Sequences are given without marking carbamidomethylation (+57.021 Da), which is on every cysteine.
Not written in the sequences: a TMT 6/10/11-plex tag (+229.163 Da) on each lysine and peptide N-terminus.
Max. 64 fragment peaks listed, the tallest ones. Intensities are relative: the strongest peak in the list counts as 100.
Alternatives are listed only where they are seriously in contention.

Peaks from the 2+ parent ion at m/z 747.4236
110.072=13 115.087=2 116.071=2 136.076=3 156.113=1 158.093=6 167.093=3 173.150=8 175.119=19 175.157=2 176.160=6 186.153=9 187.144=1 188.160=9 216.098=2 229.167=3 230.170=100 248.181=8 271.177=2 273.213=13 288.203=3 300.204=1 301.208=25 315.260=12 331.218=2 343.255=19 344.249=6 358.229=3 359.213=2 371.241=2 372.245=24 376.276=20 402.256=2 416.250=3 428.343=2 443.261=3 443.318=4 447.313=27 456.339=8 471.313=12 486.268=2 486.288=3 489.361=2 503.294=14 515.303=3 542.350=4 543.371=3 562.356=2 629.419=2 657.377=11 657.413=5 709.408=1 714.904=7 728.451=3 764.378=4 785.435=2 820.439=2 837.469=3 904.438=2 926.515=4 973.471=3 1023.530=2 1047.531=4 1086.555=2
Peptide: AAVADQFDAK
Assignment confidence: 0.99
Modified residues: only the fixed ones
Theoretical neutral mass: 1492.8291 Da
Mass error: +2.3 ppm
Share of listed intensity explained: 54%
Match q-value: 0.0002
Order taken from the database: F7-D8
Peak assignments:
- 376.276: y1
- 447.313: y2
- 709.408: y4
- 837.469: y5
- 1023.530: y7
- 301.208: b1
- 372.245: b2
- 471.313: b3
- 542.350: b4
- 657.377: b5
- 785.435: b6
- 1047.531: b8
- 820.439: y5-NH3
- 273.213: a1
- 344.249: a2
- 443.318: a3
- 230.170: intact tag

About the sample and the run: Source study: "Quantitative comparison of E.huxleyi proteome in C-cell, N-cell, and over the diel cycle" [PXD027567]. Organism of origin: Emiliania huxleyi. The protein sample was treated with trypsin for digestion. For these measurements the instrument was Q Exactive HF and fragmentation was done by HCD.